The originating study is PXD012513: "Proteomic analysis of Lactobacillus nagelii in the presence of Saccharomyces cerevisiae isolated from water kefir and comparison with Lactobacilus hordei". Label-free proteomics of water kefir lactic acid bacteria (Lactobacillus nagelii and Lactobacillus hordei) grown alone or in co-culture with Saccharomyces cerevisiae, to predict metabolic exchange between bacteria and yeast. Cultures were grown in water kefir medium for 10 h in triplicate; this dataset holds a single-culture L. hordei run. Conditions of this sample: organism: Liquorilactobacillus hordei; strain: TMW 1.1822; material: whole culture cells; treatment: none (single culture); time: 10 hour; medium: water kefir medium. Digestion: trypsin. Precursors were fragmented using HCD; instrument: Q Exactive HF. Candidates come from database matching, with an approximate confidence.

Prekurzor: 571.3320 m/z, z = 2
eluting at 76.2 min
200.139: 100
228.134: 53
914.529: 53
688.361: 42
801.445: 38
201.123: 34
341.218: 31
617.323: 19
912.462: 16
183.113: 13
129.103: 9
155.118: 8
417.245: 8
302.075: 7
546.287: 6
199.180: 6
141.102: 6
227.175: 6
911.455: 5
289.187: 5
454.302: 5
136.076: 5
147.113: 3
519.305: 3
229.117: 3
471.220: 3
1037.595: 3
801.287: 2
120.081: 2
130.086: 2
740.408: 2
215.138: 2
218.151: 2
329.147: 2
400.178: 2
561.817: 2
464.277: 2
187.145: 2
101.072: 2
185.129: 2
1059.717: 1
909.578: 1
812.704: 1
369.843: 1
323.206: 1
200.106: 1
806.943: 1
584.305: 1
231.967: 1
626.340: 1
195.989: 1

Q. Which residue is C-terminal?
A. Lysine, i.e. K.

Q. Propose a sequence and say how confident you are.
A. NILLAAEQAAK
ID confidence: near certain

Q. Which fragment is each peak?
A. 101.072 imm Q; 129.103 y1-18; 130.086 y1-17; 147.113 y1; 185.129 int LA; 199.180 int IL-28; 200.139 a2; 201.123 y2-17; 218.151 y2; 227.175 int IL; 228.134 b2; 289.187 y3; 323.206 b3-18; 329.147 int AEQ; 341.218 b3; 417.245 y4; 454.302 b4; 546.287 y5; 617.323 y6; 688.361 y7; 801.445 y8; 914.529 y9

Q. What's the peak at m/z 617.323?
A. Peak at m/z 617.323, assigned y6: the last 6 residues (AEQAAK), charge 1+.

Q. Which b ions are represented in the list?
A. b2, b3 and b4.